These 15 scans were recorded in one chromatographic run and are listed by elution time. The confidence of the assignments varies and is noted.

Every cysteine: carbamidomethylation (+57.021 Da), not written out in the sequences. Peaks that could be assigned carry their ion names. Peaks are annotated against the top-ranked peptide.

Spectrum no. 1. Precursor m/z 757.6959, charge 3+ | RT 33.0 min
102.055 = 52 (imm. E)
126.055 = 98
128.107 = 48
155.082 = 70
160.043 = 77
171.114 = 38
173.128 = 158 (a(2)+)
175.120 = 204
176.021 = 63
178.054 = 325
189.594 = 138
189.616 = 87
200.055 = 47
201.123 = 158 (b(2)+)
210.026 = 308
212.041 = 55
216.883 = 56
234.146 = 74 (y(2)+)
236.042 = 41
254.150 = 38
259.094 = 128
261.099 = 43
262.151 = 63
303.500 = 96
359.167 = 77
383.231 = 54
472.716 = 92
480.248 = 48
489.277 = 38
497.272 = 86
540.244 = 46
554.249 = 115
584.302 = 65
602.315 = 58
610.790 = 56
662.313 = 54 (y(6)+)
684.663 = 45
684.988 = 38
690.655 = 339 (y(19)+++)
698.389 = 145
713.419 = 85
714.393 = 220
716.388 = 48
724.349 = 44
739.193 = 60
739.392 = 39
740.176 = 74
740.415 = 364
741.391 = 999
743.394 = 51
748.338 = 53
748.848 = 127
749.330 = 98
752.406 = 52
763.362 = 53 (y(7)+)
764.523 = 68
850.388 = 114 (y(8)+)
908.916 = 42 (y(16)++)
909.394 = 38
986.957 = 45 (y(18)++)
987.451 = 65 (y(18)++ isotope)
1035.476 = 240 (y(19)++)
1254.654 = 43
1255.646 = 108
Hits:
  VTPGVEAHTHDYISTGQQDSK isolated at M+1 (probable)
Modified residues: none | Elemental formula: C96H148N28O36 | Explained intensity: 20% | Backbone bonds with an ion: 7 of 20

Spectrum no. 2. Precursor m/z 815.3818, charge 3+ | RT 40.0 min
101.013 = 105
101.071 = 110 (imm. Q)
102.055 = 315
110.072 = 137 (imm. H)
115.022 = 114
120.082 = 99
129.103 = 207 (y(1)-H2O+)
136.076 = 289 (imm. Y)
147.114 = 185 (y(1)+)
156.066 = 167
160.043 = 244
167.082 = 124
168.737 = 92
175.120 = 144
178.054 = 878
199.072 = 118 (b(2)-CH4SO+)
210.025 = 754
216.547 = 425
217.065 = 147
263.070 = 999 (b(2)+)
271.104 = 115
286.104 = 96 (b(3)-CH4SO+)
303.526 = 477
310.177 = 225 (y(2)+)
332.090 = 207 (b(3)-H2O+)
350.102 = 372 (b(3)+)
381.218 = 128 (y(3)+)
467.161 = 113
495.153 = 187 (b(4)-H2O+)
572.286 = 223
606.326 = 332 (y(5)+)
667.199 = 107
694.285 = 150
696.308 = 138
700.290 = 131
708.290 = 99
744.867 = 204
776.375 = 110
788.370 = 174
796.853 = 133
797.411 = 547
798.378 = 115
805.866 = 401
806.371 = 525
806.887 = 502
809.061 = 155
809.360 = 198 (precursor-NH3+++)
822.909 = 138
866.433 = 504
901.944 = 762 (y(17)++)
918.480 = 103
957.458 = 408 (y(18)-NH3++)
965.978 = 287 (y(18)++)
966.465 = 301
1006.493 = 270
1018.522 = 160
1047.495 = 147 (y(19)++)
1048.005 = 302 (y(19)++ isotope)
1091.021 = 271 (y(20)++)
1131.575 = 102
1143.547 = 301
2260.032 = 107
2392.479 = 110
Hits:
  M(ox)DSYQGSGVMTLHTGQQPQAYK isolated at M+1 (probable)
Modified residues: oxidation on M1 | Elemental formula: C103H159N29O36S2 | Explained intensity: 37% | Backbone bonds with an ion: 8 of 21

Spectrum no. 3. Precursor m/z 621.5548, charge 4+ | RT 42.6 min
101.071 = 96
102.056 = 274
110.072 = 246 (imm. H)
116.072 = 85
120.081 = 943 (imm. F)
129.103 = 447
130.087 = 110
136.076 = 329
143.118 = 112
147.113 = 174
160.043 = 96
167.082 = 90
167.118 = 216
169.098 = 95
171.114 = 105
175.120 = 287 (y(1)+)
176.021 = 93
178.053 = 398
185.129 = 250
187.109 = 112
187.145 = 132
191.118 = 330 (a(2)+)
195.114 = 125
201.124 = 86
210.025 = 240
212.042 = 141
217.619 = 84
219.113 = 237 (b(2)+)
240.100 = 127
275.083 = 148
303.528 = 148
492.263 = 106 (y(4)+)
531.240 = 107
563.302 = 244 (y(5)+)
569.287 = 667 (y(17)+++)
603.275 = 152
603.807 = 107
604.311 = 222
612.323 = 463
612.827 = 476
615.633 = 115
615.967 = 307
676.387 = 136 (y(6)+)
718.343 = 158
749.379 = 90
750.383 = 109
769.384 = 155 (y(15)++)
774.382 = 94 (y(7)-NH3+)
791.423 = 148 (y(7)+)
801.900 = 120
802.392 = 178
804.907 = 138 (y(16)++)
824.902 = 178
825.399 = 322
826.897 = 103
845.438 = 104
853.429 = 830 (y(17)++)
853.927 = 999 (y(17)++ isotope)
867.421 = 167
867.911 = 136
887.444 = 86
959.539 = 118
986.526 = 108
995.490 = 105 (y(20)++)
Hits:
  FANCNGLPAAGHVSSAHDIAVMSR isolated at M+1 (favoured)
  FANCN(deam)GLPAAGHVSSAHDIAVMSR (outside chance)
The extra dalton could be deamidation or an isotope peak.

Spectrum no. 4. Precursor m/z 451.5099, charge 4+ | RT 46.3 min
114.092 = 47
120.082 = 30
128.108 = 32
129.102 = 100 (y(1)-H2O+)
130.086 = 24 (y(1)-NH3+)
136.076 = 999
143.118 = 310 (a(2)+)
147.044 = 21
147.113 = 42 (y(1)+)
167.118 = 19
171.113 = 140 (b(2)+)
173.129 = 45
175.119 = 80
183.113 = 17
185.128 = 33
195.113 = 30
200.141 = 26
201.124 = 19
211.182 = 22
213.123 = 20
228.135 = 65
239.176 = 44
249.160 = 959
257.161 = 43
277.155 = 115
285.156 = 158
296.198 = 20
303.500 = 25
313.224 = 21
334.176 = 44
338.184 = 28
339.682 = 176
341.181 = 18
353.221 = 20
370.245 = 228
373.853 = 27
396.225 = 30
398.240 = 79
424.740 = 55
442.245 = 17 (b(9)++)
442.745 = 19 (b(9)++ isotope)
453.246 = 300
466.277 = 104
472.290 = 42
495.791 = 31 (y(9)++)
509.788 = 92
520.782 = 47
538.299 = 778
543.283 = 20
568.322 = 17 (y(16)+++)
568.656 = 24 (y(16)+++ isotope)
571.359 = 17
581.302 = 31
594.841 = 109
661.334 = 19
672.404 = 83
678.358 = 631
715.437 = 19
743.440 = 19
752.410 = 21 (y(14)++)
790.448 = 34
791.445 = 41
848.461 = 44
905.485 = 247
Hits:
  VAKVEDAVAIGDKIM(ox)VK isolated at M+1 (outside chance)

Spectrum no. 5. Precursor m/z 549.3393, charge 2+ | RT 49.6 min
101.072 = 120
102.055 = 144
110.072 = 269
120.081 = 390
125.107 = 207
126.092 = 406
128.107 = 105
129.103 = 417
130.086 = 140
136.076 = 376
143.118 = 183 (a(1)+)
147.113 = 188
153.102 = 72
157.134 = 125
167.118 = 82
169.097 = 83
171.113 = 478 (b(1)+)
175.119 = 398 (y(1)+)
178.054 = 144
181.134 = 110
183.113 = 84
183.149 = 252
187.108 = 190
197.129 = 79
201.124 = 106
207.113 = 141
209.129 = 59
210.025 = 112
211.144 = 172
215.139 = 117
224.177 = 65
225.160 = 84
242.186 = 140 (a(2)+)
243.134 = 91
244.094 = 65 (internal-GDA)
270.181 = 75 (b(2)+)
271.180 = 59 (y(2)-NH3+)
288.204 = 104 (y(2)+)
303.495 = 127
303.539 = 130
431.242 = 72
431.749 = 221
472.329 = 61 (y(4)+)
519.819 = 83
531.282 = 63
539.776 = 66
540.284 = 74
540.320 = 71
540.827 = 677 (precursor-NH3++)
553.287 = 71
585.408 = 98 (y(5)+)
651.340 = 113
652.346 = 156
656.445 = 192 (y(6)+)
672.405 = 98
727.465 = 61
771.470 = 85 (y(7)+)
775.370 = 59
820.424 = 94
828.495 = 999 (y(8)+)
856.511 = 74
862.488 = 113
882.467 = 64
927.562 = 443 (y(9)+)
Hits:
  (ac)-KVGDAIAILR (probable)
Modified residues: acetylation on the N-terminus | Elemental formula: C49H88N14O14 | Explained intensity: 38% | Backbone bonds with an ion: 8 of 9

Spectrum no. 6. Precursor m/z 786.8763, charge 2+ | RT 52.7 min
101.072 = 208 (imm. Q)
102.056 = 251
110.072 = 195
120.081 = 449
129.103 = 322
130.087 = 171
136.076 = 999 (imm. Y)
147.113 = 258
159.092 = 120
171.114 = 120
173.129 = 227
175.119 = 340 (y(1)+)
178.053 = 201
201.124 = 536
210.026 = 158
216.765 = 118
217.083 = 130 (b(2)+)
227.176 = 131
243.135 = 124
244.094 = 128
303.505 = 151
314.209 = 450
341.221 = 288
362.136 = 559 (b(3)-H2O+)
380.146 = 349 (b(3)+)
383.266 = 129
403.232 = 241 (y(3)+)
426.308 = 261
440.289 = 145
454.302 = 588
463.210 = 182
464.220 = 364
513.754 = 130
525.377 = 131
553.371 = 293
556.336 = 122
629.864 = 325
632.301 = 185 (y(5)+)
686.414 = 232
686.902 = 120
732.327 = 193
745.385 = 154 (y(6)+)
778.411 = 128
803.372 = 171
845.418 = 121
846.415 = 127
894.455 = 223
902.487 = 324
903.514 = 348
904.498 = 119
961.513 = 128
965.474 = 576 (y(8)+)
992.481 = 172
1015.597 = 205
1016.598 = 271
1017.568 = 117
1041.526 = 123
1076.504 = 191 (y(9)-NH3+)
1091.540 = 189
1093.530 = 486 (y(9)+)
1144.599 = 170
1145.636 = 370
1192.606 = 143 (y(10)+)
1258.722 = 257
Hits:
  DTYVQGYINDLDR isolated at M+1 (secure)
Modified residues: none | Elemental formula: C68H102N18O25 | Explained intensity: 29% | Backbone bonds with an ion: 8 of 12

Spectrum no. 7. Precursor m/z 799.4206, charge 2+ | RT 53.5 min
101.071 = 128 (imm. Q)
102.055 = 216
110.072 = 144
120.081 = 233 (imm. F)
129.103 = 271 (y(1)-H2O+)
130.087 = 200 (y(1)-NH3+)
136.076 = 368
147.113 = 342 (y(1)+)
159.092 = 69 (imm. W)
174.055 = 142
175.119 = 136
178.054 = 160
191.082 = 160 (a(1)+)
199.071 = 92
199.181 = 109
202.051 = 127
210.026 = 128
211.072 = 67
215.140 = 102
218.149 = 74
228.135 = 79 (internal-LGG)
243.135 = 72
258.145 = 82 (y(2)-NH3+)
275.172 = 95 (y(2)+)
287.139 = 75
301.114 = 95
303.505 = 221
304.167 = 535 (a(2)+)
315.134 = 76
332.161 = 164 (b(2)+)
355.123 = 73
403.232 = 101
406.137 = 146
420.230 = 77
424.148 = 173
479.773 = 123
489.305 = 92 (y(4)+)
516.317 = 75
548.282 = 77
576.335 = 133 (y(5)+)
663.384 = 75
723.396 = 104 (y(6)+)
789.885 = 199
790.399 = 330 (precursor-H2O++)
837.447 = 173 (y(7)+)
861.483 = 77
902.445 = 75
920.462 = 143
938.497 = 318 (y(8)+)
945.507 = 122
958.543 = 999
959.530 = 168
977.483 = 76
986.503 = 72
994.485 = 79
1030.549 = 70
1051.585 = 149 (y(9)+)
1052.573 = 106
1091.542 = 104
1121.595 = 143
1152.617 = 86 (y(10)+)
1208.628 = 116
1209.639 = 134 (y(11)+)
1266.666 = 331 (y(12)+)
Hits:
  W(diox)LGGTLTNFSTIQK (probable)
Modified residues: dioxidation on W1 | Elemental formula: C72H112N18O23 | Explained intensity: 42% | Backbone bonds with an ion: 11 of 13

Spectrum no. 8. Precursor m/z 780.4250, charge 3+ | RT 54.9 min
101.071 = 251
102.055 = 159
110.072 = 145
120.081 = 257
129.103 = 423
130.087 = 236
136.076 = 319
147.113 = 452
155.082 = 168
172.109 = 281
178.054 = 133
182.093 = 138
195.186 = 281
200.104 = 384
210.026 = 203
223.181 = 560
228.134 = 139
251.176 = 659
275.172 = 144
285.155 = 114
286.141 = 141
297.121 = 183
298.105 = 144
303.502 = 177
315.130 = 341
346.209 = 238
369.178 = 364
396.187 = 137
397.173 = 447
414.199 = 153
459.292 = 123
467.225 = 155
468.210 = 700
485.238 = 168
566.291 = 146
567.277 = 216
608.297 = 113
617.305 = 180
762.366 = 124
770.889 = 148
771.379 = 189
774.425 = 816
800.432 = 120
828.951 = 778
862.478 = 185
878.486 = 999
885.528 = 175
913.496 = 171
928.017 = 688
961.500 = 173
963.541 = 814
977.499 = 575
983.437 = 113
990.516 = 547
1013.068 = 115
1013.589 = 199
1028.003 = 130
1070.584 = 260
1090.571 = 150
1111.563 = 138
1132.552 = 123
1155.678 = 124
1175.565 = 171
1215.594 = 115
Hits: unidentified

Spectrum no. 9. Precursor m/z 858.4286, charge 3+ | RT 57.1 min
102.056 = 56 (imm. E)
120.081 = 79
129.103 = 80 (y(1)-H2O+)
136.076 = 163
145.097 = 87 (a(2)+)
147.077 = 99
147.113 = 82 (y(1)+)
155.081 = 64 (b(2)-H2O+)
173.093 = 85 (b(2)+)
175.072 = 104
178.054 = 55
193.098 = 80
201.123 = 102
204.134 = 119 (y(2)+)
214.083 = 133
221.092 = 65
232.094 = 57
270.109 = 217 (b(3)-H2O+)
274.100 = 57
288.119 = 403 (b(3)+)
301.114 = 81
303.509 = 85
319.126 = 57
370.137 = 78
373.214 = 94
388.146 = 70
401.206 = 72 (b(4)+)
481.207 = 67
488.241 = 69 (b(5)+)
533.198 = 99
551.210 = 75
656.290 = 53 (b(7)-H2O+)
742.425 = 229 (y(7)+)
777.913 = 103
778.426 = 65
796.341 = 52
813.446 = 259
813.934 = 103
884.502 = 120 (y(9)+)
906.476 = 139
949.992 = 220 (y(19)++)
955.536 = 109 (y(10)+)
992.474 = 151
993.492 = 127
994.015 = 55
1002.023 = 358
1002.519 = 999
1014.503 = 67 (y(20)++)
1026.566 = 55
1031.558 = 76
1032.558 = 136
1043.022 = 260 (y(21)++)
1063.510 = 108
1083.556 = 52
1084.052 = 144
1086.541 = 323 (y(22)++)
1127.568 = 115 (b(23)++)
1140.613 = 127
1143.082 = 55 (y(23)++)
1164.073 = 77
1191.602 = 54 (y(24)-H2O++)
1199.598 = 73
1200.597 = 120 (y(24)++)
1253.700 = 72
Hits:
  ATDLSGEAWATDVVNSAAAPARVDGK isolated at M+1 (secure)
Modified residues: none | Elemental formula: C109H174N32O40 | Explained intensity: 38% | Backbone bonds with an ion: 12 of 25

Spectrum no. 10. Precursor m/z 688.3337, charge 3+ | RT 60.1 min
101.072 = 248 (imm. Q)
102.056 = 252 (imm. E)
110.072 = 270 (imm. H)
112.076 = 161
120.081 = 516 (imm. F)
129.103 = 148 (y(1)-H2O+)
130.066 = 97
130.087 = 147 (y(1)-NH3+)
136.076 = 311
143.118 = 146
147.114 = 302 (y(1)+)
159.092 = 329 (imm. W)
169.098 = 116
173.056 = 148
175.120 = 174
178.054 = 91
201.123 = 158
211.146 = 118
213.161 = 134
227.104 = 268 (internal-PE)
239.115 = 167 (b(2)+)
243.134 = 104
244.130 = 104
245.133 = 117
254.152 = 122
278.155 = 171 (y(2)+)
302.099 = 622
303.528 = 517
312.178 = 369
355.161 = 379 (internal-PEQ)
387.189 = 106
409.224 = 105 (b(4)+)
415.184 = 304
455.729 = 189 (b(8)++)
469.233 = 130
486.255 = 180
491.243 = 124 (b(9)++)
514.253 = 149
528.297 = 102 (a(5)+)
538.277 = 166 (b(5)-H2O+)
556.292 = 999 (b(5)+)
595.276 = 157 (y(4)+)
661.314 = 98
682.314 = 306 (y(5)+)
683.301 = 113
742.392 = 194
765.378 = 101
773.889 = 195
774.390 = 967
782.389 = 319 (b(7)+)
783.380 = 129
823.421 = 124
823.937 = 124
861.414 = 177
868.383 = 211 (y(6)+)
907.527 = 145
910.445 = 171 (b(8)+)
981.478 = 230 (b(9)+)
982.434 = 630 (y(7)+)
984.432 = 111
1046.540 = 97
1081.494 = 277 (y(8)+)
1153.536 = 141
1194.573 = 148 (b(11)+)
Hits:
  HTGLFPEQAVNWSWMMK isolated at M+1 (secure)
Modified residues: none | Elemental formula: C95H136N24O24S2 | Explained intensity: 50% | Backbone bonds with an ion: 12 of 16

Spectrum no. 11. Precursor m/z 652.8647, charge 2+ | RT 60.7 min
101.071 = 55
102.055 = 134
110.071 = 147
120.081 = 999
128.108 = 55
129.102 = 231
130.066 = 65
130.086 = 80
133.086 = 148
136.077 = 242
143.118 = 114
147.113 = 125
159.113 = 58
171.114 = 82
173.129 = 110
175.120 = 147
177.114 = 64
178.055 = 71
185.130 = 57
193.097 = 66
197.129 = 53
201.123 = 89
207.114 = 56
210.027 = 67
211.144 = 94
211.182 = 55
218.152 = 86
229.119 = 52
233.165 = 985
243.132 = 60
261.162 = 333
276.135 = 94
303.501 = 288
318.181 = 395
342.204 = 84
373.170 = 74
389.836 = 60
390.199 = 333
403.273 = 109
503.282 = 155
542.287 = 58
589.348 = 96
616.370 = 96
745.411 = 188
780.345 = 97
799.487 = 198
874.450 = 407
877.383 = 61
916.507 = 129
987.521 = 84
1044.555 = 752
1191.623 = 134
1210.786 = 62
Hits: no peptide assigned

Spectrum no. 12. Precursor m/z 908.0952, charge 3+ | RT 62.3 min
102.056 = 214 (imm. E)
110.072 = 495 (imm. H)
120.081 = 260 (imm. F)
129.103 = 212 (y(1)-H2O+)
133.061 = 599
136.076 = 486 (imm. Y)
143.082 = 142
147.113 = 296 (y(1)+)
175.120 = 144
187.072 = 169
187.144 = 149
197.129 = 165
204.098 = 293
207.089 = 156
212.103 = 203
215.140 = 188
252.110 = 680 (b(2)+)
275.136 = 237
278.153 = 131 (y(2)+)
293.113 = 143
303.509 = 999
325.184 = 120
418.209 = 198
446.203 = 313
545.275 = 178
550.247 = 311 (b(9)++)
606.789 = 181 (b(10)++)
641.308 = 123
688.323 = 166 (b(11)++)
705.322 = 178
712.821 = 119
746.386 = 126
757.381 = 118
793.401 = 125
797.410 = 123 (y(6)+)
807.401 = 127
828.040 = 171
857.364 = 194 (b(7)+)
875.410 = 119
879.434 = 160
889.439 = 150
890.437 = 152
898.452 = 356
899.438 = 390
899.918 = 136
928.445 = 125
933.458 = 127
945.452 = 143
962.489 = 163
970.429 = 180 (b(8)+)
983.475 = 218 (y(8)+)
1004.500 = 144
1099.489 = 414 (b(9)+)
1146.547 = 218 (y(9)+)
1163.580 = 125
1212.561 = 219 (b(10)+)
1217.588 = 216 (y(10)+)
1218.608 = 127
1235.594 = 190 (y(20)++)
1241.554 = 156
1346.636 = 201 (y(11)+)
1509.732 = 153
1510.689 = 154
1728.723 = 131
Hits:
  HNPEFTMLELYEAYADYKDIMK isolated at M+1 (secure)
Modified residues: none | Elemental formula: C124H181N27O38S2 | Explained intensity: 40% | Backbone bonds with an ion: 12 of 21

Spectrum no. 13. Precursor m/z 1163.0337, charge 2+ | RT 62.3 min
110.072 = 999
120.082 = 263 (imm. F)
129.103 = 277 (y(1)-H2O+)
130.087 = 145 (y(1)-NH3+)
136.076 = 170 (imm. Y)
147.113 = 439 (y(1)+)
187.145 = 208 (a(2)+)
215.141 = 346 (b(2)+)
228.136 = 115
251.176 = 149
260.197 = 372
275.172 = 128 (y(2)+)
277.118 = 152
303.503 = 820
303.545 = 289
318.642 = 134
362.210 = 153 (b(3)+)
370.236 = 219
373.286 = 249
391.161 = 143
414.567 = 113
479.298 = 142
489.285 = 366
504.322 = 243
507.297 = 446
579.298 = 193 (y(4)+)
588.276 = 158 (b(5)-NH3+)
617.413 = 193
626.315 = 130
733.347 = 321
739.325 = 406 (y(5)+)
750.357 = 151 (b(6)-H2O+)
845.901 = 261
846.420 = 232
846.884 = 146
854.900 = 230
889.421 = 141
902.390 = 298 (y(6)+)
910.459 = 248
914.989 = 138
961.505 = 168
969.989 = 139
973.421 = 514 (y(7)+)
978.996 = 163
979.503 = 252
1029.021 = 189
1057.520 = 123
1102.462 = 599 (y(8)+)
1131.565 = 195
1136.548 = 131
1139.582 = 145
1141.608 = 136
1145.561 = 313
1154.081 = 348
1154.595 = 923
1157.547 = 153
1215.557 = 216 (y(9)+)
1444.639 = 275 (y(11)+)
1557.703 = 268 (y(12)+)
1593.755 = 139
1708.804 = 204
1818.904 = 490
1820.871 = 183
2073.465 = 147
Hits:
  TLFENYLDNIEAYCNW(kyn)QK (probable)
Modified residues: oxidation to kynurenine on W16 | Elemental formula: C104H149N25O34S | Explained intensity: 31% | Backbone bonds with an ion: 12 of 17

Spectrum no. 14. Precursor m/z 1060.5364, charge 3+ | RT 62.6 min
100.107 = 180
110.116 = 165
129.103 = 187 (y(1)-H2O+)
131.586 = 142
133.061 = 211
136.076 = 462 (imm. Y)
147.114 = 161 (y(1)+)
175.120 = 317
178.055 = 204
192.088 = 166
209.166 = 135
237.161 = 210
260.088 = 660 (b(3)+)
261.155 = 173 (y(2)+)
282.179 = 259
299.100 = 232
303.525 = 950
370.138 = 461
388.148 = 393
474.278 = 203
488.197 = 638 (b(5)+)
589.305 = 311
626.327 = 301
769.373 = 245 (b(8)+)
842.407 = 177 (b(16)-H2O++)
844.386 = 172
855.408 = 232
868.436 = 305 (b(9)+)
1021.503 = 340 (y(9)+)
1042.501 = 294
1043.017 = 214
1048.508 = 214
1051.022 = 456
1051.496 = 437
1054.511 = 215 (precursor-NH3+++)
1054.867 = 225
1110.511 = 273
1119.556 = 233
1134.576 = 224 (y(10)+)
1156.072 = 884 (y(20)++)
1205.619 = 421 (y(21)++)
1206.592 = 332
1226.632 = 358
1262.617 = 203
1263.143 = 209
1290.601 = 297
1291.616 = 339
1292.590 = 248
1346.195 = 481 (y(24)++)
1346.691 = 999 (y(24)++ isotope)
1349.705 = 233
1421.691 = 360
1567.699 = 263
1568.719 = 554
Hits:
  SGDLDPAIVPYAMNKEELTLSEVNSMLNK isolated at M+1 (probable)
Modified residues: none | Elemental formula: C137H224N34O48S2 | Explained intensity: 37% | Backbone bonds with an ion: 8 of 28

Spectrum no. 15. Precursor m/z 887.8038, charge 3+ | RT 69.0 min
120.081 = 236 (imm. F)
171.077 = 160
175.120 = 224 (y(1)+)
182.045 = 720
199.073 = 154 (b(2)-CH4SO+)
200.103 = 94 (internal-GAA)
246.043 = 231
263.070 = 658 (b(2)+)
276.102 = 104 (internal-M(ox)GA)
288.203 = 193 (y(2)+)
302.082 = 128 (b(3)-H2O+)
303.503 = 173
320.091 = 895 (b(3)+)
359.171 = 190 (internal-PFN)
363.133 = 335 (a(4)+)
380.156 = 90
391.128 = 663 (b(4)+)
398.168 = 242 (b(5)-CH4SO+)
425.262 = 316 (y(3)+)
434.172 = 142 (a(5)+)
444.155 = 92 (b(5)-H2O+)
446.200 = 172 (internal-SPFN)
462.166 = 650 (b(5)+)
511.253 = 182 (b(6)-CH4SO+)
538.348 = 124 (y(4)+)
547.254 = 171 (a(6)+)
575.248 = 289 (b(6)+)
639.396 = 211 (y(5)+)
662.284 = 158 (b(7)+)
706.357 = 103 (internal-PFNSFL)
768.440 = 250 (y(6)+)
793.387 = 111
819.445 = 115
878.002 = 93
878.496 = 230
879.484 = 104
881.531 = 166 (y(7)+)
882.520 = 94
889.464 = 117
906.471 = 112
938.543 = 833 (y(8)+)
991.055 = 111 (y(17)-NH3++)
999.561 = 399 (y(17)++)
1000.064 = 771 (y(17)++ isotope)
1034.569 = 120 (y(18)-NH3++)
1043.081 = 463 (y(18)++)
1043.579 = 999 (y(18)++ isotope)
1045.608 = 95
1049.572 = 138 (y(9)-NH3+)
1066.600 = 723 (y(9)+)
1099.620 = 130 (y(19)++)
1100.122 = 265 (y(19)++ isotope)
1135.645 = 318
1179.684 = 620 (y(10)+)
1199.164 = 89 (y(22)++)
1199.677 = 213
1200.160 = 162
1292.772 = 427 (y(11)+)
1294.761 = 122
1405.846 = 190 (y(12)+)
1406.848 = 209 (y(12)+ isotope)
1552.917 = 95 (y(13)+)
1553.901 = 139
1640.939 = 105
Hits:
  DM(ox)GAAISPFNSFLLLQGLETLHLR isolated at M+2 (secure)
Modified residues: oxidation on M2 | Elemental formula: C120H191N31O35S | Explained intensity: 80% | Backbone bonds with an ion: 19 of 23

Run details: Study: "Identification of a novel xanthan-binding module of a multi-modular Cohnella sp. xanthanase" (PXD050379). Sample from Cohnella sp. The sample: strain: 56 VKM B-36720; genome: JAZDQE000000000; material: culture supernatant (secretome); extract: in-gel tryptic digest. Peptides were generated by digestion with trypsin. The spectra come from Q Exactive HF, and fragmentation was by HCD.